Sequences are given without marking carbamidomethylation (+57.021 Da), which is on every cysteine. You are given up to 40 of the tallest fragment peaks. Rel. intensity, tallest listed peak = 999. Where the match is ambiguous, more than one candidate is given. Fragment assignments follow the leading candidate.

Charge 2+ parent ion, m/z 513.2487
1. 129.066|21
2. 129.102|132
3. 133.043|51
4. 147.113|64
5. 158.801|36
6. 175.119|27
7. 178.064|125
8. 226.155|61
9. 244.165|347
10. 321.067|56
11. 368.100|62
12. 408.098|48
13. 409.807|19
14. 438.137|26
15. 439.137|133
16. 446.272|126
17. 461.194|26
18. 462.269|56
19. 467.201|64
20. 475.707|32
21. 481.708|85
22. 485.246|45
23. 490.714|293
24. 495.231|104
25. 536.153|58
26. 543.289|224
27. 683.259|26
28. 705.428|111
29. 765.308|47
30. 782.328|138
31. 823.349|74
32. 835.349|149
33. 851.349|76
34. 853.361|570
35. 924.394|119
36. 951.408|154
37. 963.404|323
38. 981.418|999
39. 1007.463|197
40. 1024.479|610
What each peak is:
244.165	y2
782.328	b6
129.102	y1-H2O
705.428	y6
147.113	y1
226.155	y2-H2O
321.067	b2
133.043	a1
408.098	b3
765.308	b6-NH3
683.259	b5
Sequence: CCSFKVPK, probability 0.99
Molecular formula: C44H72N12O12S2
Theoretical neutral mass: 1024.4834 Da
Intensity explained: 18%
Cleavages seen: 5 of 7
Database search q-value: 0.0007
From protein: Protrudin (ZFYVE27, Q5T4F4)
Order taken from the database: F4-K5

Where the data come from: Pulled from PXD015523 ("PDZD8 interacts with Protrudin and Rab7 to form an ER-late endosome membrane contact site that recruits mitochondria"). Taxonomy: Homo sapiens. The sample: strain: HCT116; material: cells; treatment: DSP crosslinking; extract: immunoprecipitation, on-bead tryptic digest. Enzyme: trypsin. Source instrument: Q Exactive Plus. Multiply charged fragments may be listed at their singly charged m/z, since the data were charge-deconvoluted.